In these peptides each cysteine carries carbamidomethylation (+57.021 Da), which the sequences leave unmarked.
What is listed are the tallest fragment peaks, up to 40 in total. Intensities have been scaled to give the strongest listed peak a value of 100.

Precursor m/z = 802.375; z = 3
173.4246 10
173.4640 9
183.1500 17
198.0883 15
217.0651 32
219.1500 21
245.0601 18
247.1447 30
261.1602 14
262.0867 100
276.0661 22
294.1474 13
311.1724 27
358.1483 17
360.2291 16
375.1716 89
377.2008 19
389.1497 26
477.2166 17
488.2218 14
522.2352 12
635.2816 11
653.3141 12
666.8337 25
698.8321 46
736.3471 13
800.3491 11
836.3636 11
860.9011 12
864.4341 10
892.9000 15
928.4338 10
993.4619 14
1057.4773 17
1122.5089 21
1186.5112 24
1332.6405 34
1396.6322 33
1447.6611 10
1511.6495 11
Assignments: 377.2008 y3 +TEK, 653.3141 y5 +FE, 800.3491 y6 +M(ox), 928.4338 y7 +K, 1057.4773 y8 +E, 1186.5112 y9 +E, 1396.6322 y11 +PI, 698.8321 y11^2, 836.3636 y13^2 +CD, 892.9000 y14^2 +L, 262.0867 b2 +M(ox)N, 375.1716 b3 +L, 522.2352 b4 +F, 736.3471 y6-CH4SO, 666.8337 y11-CH4SO^2, 860.9011 y14-CH4SO^2, 198.0883 b2-CH4SO, 245.0601 b2-NH3, 311.1724 b3-CH4SO, 358.1483 b3-NH3, 219.1500 internal FV-CO, 247.1447 internal FV, 261.1602 internal LF, 360.2291 internal LFV, 389.1497 internal LCD
Suggested sequence: M(ox)NLFVLCDPIEEKM(ox)FETEK 99%
Formula: C105H165N23O35S3
Cleavages seen: 12 of 18
Order not shown by the fragments: M1-N2, C7-D8, P9-I10, F15-E16, T17-K19

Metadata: The analysed material came from Fusobacterium nucleatum subsp. nucleatum ATCC 23726. Experimental condition: strain: ATCC 23726. Digestion enzyme: trypsin. MS instrument: Orbitrap Fusion | fragmentation: HCD.